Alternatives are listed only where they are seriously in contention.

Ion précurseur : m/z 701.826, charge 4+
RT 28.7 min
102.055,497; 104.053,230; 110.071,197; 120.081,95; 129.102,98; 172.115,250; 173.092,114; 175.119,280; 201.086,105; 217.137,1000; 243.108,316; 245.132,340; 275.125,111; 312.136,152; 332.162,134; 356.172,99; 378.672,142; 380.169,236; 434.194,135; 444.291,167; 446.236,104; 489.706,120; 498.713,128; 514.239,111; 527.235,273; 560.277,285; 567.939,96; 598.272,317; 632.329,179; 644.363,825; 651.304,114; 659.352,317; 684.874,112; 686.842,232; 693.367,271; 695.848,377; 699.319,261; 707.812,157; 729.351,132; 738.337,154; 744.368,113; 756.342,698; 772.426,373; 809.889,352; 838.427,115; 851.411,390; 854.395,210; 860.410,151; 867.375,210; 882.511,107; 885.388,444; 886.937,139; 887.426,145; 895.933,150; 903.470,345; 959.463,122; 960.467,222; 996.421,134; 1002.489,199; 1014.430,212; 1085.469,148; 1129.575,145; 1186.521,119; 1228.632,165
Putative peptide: MLSFFEKHPVSSPMTAEEGTAFHHS
Confidence: 0.99
Molecular formula: C125H182N32O38S2 | Monoisotopic mass: 2803.2734 Da | Bonds covered: 14 of 24 | Protein: Glutamate decarboxylase (Amuc_0372, B2UN99) | Residues: 442-466 | Organism: Akkermansia muciniphila | Observed mass: 2803.275 Da
Fragment assignments:
m/z 102.055: Imm-E
m/z 104.053: Imm-M
m/z 110.071: Imm-H
m/z 120.081: Imm-F
m/z 173.092: int. TA
m/z 201.086: int. AE
m/z 217.137: a2
m/z 243.108: y2
m/z 245.132: b2
m/z 275.125: int. HH
m/z 332.162: b3
m/z 356.172: int. AFH
m/z 378.672: y7^2
m/z 380.169: y3
m/z 434.194: y8-H2O^2
m/z 498.713: y9-H2O^2
m/z 527.235: y4
m/z 598.272: y5
m/z 686.842: b12-H2O^2
m/z 695.848: b12^2
m/z 699.319: y6
m/z 707.812: y13^2
m/z 738.337: y7-H2O
m/z 744.368: b13^2
m/z 756.342: y7
m/z 809.889: b14^2
m/z 851.411: b15-H2O^2
m/z 860.410: b15^2
m/z 867.375: y8-H2O
m/z 885.388: y8
m/z 886.937: b16-H2O^2
m/z 887.426: b16-NH3^2
m/z 895.933: b16^2
m/z 960.467: b17^2
m/z 996.421: y9-H2O
m/z 1002.489: b8-H2O
m/z 1014.430: y9
m/z 1085.469: y10
m/z 1186.521: y11

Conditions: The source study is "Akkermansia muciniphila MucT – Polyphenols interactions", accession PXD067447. Species sampled: Akkermansia muciniphila ATCC BAA-835. Conditions of this sample: strain: MucT (ATCC BAA-835); material: cells; medium: basal medium; treatment: vehicle control; time: 21 h. enzyme=trypsin. The instrument was Orbitrap Exploris 480, and the fragmentation method was HCD.